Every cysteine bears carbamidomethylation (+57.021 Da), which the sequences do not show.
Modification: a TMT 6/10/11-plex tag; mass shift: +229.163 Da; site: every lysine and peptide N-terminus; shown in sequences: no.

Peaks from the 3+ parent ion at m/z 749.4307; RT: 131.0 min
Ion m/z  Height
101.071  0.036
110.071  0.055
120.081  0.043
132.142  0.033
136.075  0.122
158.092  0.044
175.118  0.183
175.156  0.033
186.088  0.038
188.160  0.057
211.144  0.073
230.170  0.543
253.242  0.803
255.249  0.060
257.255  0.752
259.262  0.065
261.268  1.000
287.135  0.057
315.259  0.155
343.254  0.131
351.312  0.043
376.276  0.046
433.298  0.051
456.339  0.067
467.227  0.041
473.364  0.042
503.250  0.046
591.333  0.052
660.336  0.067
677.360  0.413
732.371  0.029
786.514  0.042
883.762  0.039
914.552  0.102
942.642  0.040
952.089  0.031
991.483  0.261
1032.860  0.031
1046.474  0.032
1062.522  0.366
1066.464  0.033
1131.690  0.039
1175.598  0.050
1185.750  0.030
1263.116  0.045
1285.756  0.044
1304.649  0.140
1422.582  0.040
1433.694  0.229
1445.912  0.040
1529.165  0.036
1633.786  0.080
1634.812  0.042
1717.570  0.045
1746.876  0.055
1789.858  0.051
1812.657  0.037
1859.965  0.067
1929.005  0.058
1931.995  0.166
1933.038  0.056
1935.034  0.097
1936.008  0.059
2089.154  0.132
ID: ILKEEIAGQEPLYER
Probability: 0.99
Not ruled out: -
Theoretical neutral mass: 2245.2724 Da
Mass error: -0.9 ppm
Backbone bonds with an ion: 10 of 14
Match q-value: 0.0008
Source protein: Dystonin (MGAL_10B005240, A0A8B6H9N8)
Protein positions: 2629-2643
Organism: Mytilus galloprovincialis
Precursor neutral mass: 2245.270 Da
Peak annotations: 101.071 -> Q immonium, 136.075 -> Y immonium, 158.092 -> y1-NH3, 175.118 -> y1, 230.170 -> cleaved tag, 287.135 -> y2-NH3, 315.259 -> a1, 343.254 -> b1, 456.339 -> b2, 467.227 -> y3, 503.250 -> int(EPLY), 660.336 -> y5-NH3, 677.360 -> y5, 942.642 -> b4, 991.483 -> y8, 1062.522 -> y9, 1175.598 -> y10, 1304.649 -> y11, 1433.694 -> y12

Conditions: Derived from Mytilus galloprovincialis. Sample details: run type: fraction series; material: gills; mixed conditions: control, solvent control (acetone) and TDCPP 10 µg/L at 7 and 28 days; extract: high pH reversed-phase peptide fraction; fraction: fraction 4. The proteins were cleaved with trypsin. Instrument of acquisition: LTQ Orbitrap Elite.